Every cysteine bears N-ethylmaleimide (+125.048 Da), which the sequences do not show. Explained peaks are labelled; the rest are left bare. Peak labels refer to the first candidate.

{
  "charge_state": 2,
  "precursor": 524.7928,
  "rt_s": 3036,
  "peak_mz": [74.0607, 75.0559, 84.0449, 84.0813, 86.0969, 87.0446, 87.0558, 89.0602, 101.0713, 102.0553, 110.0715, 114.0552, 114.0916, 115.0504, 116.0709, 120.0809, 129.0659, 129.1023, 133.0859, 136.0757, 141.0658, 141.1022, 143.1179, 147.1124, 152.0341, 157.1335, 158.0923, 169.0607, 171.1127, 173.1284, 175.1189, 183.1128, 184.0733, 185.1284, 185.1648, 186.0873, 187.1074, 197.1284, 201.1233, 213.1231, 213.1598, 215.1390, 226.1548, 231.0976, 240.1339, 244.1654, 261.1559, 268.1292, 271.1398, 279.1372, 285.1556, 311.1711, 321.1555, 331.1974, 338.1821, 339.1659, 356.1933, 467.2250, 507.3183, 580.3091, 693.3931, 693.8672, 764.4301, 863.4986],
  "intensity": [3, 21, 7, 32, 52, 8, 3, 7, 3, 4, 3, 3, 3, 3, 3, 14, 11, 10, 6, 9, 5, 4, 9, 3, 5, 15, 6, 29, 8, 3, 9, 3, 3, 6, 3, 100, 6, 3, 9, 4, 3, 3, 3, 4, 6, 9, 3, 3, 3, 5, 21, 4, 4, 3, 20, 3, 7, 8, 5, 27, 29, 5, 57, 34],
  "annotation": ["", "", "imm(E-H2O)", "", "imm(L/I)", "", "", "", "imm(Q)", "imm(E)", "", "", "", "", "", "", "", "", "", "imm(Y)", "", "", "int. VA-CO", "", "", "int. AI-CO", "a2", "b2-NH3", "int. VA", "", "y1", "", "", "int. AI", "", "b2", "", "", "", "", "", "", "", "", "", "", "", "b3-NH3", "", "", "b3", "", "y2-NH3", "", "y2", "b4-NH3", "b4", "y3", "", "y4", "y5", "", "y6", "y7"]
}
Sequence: GQVAIIEYR
Confidence in the match: 99%
Mass error: -0.2 ppm | Explained intensity: 66% | Source protein: Translationally-controlled tumor protein homolog (tct-1, Q93573) | Precursor neutral mass: 1047.571 Da | Peptide ends: one end was not made by the enzyme

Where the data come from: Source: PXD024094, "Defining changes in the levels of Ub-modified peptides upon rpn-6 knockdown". Sample species: Caenorhabditis elegans. The digesting enzyme was trypsin. Fragmentation by HCD; spectra measured on Q Exactive HF.